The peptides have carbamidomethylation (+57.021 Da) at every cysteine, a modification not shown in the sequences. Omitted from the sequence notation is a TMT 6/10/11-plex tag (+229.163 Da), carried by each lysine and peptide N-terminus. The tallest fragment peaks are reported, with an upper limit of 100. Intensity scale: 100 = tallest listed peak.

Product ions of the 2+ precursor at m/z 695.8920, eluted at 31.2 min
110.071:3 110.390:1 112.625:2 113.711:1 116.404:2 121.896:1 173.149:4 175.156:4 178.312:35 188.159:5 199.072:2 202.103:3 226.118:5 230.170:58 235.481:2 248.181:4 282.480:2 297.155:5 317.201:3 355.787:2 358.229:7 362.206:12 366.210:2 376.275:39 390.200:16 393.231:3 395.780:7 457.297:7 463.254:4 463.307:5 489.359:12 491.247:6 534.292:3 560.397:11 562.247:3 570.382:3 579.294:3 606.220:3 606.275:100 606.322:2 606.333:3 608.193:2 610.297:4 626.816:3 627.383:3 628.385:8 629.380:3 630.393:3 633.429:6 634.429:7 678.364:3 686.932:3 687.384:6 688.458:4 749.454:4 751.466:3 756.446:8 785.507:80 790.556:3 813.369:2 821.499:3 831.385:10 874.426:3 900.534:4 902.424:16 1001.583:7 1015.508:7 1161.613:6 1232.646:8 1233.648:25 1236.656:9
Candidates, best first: {"CTDPQAIK": "99%"}
Modifications: only the fixed ones | Elemental formula: C54[13C]8H105N13[15N]2O18S | Calculated mass: 1389.7692 Da | Mass error: +0.2 ppm | Share of listed intensity explained: 63% | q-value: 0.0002 | Order not shown by the fragments: none
Interpreted peaks: 226.118: int PQ | 230.170: tag ion | 297.155: int PQA | 362.206: a1 | 376.275: y1 | 390.200: b1 | 463.254: a2 | 489.359: y2 | 491.247: b2 | 560.397: y3 | 606.275: b3 | 687.384: precursor-NH3 2+ | 688.458: y4 | 785.507: y5 | 813.369: b5-H2O | 831.385: b5 | 874.426: a6 | 900.534: y6 | 902.424: b6 | 1001.583: y7 | 1015.508: b7

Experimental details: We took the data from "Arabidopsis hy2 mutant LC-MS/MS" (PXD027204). The sample was taken from Arabidopsis thaliana. Seedlings lysed in urea/SDS buffer, FASP digestion, TMT6 labelling, offline pre-fractionation on Ultimate 3000, nano-LC-MS/MS on Orbitrap Fusion Lumos with EASY-nLC; Proteome Discoverer 2.1 and Scaffold Q+. Conditions of this sample: strain: Col-4; material: seedlings; genotype: wild type; medium: half-strength Murashige and Skoog, 1% sucrose, agar; fraction: 5. Protein digestion was performed with trypsin. Instrument and fragmentation method: Orbitrap Fusion Lumos, HCD.